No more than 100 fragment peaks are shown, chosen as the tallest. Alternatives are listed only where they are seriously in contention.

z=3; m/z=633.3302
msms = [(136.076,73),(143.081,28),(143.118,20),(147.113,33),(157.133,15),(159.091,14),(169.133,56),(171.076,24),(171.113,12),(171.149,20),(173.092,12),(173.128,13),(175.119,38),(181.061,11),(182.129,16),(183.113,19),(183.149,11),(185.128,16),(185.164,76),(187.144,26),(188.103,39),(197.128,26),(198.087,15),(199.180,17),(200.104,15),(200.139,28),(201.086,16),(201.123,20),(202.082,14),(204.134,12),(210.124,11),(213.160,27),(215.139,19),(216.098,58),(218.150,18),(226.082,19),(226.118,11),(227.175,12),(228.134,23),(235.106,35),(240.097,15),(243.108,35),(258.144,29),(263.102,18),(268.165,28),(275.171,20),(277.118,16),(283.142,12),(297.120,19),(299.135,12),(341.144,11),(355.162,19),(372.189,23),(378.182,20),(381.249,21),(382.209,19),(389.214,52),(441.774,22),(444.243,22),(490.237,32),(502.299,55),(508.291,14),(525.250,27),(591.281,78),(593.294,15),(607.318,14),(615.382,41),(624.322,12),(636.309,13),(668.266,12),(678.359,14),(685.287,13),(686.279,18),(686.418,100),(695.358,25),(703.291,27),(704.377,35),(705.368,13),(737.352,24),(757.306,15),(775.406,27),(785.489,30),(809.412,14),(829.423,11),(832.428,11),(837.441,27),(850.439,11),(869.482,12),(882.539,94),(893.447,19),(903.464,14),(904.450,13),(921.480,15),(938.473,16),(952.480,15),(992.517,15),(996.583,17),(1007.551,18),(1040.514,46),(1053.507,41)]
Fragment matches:
147.113	y1 +K
275.171	y2 +Q
389.214	y3 +N
502.299	y4 +L
615.382	y5 +L
686.418	y6 +A
785.489	y7 +V
882.539	y8 +P
441.774	y8 2+
996.583	y9 +N
216.098	b2 +NT
258.144	y2-NH3
372.189	y3-NH3
198.087	b2-H2O
299.135	b3-H2O
685.287	b7-H2O
686.279	b7-NH3
757.306	b8-NH3
188.103	a2
268.165	int(PVA)
381.249	int(PVAL)
382.209	int(NPVA)
Sequences that fit:
#1 NTTNSNAAQNPVALLNQK (0.99)
Modifications: none | Formula: C78H132N26O29 | Theoretical neutral mass: 1896.9654 Da | Explained intensity: 31% | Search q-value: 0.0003 | Order taken from the database: N1-T2, T3-Q9

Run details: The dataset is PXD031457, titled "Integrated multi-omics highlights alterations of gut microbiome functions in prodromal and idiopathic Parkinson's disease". Sample conditions: organism: human gut metagenome; material: feces. The digest was prepared with trypsin. Source instrument: Q Exactive HF.